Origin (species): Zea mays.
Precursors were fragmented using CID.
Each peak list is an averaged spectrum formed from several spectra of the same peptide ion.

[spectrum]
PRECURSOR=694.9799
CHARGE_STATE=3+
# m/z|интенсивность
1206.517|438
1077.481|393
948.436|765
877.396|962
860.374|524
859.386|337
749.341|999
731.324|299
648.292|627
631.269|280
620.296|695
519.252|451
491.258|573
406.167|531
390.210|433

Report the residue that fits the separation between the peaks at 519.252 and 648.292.
Subtraction gives 129.040, which matches the residue mass of glutamate (E) (129.043).

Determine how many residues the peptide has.
The peptide has 17 residues.

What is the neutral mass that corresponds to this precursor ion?
The calculation (m/z − 1.00728) × 3 returns 2081.918 Da.

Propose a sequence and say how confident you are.
* YNQLETQEEAQEETGWK: confident, 99%

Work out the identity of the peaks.
390.210,y3
406.167,b3
491.258,y4
519.252,b4
620.296,y5
631.269,b5-NH3
648.292,b5
731.324,b6-H2O
749.341,b6
859.386,b7-H2O
860.374,b7-NH3
877.396,b7
948.436,y8
1077.481,y9
1206.517,b10

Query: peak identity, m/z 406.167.
The peak at m/z 406.167 comes from b3, that is, the first 3 residues (YNQ), charge 1+.

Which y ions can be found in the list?
y3, y4, y5, y8 and y9.